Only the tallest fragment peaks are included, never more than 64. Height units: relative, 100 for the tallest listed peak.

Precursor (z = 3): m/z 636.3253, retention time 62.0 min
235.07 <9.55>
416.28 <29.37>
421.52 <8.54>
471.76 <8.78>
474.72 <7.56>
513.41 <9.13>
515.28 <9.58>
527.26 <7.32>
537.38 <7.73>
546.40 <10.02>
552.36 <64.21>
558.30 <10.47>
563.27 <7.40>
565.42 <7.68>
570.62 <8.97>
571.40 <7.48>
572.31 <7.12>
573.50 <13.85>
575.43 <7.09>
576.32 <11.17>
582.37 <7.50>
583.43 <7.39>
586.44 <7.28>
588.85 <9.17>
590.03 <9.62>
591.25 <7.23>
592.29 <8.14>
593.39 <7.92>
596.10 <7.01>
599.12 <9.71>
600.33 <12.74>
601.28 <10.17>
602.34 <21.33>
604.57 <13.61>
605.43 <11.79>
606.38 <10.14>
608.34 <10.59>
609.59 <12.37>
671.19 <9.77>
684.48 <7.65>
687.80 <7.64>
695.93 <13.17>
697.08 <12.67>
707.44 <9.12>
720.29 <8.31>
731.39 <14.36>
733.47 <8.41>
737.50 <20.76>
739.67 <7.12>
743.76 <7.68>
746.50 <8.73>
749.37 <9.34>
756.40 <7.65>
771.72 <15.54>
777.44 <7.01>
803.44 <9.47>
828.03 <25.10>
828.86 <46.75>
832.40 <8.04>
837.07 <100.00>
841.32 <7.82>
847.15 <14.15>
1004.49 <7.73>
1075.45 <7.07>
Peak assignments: {"416.28": "y3+ +IQR", "515.28": "y4+ +V", "602.34": "y5+ +S", "731.39": "y6+ +E", "832.40": "y7+ +T", "558.30": "y10++ +LVA", "837.07": "y15++", "235.07": "b2+ +AY", "1004.49": "b9+", "1075.45": "b10+ +A", "588.85": "b11++ +T", "746.50": "b14++ +ESV", "737.50": "b14-H2O++"}
Candidate peptides:
#1 AYPMAEELVATESVIQR | very high
Modifications: none
Share of listed intensity explained: 31%
Bonds covered: 8 of 16
From protein: Hypoxanthine-guanine phosphoribosyltransferase (TCDM_05590, V5DEL0)
Stretches of unproven order: A1-Y2, P3-E7, L8-V9, I15-R17

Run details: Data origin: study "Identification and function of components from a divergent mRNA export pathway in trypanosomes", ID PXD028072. Species of origin: Trypanosoma cruzi Dm28c. Experimental condition: strain: Dm28c; treatment: pull-down bait TcSub2. Proteins were cut into peptides with trypsin. The instrument in this experiment was LTQ Orbitrap XL ETD. Expect fragment mass errors of up to 0.5 m/z.